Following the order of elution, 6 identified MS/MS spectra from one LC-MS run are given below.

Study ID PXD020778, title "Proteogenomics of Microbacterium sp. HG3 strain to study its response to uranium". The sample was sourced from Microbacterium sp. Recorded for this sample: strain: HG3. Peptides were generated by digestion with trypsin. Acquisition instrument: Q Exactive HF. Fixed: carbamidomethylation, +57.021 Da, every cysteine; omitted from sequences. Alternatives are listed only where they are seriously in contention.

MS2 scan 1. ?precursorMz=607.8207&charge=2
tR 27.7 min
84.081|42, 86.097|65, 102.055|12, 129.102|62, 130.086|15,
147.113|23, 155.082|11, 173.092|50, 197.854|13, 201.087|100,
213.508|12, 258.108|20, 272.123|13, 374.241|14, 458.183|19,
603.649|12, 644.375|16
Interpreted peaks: y4 = 374.241; y7 = 644.375; b2 = 201.087; b3 = 272.123; b5 = 458.183; a2 = 173.092; internal-ADA = 258.108; imm(K-NH3) = 84.081; imm(L/I) = 86.097; imm(E) = 102.055
Candidates, best first:
1) AEADAIAAQKVGA (fairly high, 90%)
PTMs: none
Monoisotopic mass: 1213.6303 Da
Precursor error: -2.8 ppm

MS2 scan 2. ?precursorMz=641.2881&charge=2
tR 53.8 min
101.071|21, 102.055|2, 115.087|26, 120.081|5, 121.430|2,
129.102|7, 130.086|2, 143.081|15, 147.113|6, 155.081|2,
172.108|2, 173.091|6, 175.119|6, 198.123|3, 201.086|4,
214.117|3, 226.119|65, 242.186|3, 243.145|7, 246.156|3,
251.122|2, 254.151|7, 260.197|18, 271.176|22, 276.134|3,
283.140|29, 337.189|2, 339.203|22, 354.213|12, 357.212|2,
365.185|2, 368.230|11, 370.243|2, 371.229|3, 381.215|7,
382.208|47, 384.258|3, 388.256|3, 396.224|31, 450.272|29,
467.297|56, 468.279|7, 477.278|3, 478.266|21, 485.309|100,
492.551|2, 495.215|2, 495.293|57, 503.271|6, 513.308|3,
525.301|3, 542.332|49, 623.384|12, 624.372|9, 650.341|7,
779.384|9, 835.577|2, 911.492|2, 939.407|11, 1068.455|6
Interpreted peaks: y1 = 175.119; y2 = 246.156; y4 = 503.271; y5 = 650.341; y6 = 779.384; y7 = 939.407; y8 = 1068.455; b2 = 143.081; b3 = 214.117; a2 = 115.087; imm(E) = 102.055; imm(F) = 120.081
Candidates, best first:
1) AAAECEFAWAR (fairly high, 90%)
PTMs: only the fixed ones
Monoisotopic mass: 1280.5608 Da
Precursor error: +0.7 ppm

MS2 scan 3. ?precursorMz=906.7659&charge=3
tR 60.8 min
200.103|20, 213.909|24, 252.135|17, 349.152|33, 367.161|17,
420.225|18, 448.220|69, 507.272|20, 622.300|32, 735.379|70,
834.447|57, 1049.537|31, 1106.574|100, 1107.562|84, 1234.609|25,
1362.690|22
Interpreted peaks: y4 = 507.272; y5 = 622.300; y6 = 735.379; y7 = 834.447; y10 = 1049.537; y11 = 1106.574; y12 = 1234.609; y14 = 1362.690; b4-H2O = 367.161; internal-AQ = 200.103
Candidates, best first:
1) EPASVGAQTNDSQAGAQGGSAVLDQFGR (fairly high, 90%)
PTMs: none
Monoisotopic mass: 2717.2641 Da
Precursor error: +4.3 ppm

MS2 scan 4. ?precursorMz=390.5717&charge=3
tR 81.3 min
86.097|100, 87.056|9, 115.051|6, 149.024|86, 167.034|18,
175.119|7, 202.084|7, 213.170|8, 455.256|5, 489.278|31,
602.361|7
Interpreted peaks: y1 = 175.119; y4 = 489.278; y5 = 602.361; b2 = 115.051; b6 = 455.256; a2 = 87.056; internal-SN = 202.084; imm(L/I) = 86.097
Candidates, best first:
1) GGGVALLLSNIR (fairly high, 90%)
PTMs: none
Monoisotopic mass: 1168.6928 Da
Precursor error: +0.4 ppm

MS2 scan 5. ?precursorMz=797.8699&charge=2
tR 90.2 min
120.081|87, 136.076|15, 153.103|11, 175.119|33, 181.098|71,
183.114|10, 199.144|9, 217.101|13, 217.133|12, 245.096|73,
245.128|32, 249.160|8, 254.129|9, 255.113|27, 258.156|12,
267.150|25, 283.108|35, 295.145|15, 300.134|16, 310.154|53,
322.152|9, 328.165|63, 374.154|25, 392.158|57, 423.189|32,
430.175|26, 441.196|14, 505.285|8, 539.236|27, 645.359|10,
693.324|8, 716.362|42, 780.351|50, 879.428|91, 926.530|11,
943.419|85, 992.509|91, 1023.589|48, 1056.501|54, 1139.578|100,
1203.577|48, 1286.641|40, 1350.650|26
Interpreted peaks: y1 = 175.119; y2 = 322.152; y5 = 693.324; y6 = 780.351; y7 = 943.419; y8 = 1056.501; y9 = 1203.577; y10 = 1350.650; b2 = 245.096; b3 = 392.158; b4 = 539.236; y2-CH4SO = 258.156; y6-CH4SO = 716.362; y8-CH4SO = 992.509; y9-CH4SO = 1139.578; y10-CH4SO = 1286.641; b2-CH4SO = 181.098; b3-CH4SO = 328.165; b3-H2O = 374.154; a2 = 217.101; internal-PFFL = 505.285; imm(F) = 120.081; imm(Y) = 136.076
Candidates, best first:
1) M[+15.9949]PFFLYSLEEM[+15.9949]R (high, 99%)
PTMs: oxidation on M1 and oxidation on M11
Monoisotopic mass: 1593.7207 Da
Precursor error: +2.8 ppm

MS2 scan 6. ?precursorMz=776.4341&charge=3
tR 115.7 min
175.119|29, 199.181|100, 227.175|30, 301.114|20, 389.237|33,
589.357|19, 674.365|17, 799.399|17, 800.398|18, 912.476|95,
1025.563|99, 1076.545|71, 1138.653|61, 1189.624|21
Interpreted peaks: y3 = 389.237; y5 = 589.357; y10 = 1076.545; y11 = 1189.624; b7 = 799.399; b8 = 912.476; b9 = 1025.563; b10 = 1138.653; internal-LI-CO = 199.181; internal-LI = 227.175
Candidates, best first:
1) VREELDGLILLSDDAVTVLEK (fairly high, 90%)
PTMs: none
Monoisotopic mass: 2326.2632 Da
Precursor error: +7.4 ppm